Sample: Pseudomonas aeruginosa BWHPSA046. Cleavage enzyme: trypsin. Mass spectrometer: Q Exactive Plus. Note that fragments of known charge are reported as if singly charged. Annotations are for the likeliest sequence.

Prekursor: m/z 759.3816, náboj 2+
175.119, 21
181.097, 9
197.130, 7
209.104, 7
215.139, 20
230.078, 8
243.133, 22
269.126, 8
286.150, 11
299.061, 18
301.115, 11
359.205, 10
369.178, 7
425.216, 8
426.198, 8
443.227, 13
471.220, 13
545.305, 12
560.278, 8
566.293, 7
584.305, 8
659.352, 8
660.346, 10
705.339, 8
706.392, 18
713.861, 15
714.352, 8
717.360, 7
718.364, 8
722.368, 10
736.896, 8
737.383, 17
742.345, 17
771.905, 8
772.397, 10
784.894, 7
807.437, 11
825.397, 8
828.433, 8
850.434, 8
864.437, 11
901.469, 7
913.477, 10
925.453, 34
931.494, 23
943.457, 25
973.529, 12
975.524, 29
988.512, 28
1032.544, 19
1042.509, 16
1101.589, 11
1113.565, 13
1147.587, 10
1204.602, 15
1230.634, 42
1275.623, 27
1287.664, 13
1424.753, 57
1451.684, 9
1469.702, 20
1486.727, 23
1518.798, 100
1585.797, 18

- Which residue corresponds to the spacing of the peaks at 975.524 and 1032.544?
  A difference of 57.020 is observed; it matches glycine (G), residue mass 57.021.

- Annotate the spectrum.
  175.12 → y1 +R
359.21 → y3 +SP
706.39 → y6 +TFV
807.44 → y7 +T
975.52 → y9 +PA
1032.54 → y10 +G
1147.59 → y11 +N[+0.9840]
1204.60 → y12 +G
1275.62 → y13 +A
243.13 → b2 +IE
215.14 → a2
230.08 → int. GN[+0.9840]G
301.12 → int. AGN[+0.9840]G

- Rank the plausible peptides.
  IEAGN[+0.9840]GPATTFVSPR [near certain, 99%]

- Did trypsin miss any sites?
  None were missed.

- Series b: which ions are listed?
  b2.

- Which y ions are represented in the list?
  y1, y3, y6, y7, y9, y10, y11, y12 and y13.

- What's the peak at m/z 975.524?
  At m/z 975.524: y9, corresponding to the last 9 residues (PATTFVSPR), charge 1+.